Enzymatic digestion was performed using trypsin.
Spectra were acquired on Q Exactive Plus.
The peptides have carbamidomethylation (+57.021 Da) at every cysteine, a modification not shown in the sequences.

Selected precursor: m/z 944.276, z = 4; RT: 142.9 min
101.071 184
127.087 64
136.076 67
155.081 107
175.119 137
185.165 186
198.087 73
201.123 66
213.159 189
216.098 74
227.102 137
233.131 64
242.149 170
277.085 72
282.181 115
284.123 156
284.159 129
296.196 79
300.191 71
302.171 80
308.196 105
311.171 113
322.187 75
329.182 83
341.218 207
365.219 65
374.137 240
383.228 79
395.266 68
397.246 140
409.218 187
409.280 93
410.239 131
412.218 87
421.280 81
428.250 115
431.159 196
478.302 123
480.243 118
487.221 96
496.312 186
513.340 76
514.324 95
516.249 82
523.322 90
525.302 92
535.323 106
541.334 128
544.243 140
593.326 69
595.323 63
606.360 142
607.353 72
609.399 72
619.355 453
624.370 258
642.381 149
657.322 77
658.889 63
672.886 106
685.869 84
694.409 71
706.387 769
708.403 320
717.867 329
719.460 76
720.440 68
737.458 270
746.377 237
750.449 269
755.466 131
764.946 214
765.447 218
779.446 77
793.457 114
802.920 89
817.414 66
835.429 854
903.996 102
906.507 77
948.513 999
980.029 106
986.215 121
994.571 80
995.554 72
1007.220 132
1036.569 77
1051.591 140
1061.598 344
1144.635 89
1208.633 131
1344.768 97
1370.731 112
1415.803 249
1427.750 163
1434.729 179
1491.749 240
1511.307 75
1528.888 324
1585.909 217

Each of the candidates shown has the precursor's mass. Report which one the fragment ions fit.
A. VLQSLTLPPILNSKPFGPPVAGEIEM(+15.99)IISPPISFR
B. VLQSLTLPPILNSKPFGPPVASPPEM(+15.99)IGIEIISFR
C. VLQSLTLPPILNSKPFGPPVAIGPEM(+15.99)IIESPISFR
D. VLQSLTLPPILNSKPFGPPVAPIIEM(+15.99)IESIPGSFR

Answer: C

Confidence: 99%
Peak assignments: 101.071 is imm. Q, 127.087 is GP-CO internal, 155.081 is GP internal, 175.119 is y1, 185.165 is a2, 198.087 is QS-H2O internal, 201.123 is SL internal, 213.159 is b2, 216.098 is QS internal, 227.102 is PE internal, 242.149 is LQ internal, 277.085 is EM(+15.99) internal, 284.123 is GPE internal, 284.159 is SLT-H2O internal, 302.171 is SLT internal, 308.196 is LPP internal, 311.171 is LQS-H2O internal, 322.187 is y2, 329.182 is LQS internal, 341.218 is b3, 365.219 is PPVA internal, 374.137 is PEM(+15.99) internal, 409.218 is y3, 410.239 is b4-H2O, 421.280 is LPPI internal, 428.250 is b4, 431.159 is GPEM(+15.99) internal, 478.302 is PPVAI internal, 487.221 is PEM(+15.99)I internal, 513.340 is a5, 523.322 is b5-H2O, 525.302 is PILNS internal, 535.323 is PPILN internal, 541.334 is b5, 595.323 is PFGPPV internal, 619.355 is y5, 624.370 is b6-H2O, 642.381 is b6, 685.869 is y12-CH4SO²⁺, 706.387 is y6, 717.867 is y12²⁺, 737.458 is b7-H2O, 746.377 is y13²⁺, 755.466 is b7, 802.920 is y14²⁺, 817.414 is y7-H2O, 835.429 is y7, 948.513 is y8, 1007.220 is y28³⁺, 1061.598 is y9, 1144.635 is y10-CH4SO, 1208.633 is y10, 1370.731 is y12-CH4SO, 1427.750 is y13-CH4SO, 1434.729 is y12, 1491.749 is y13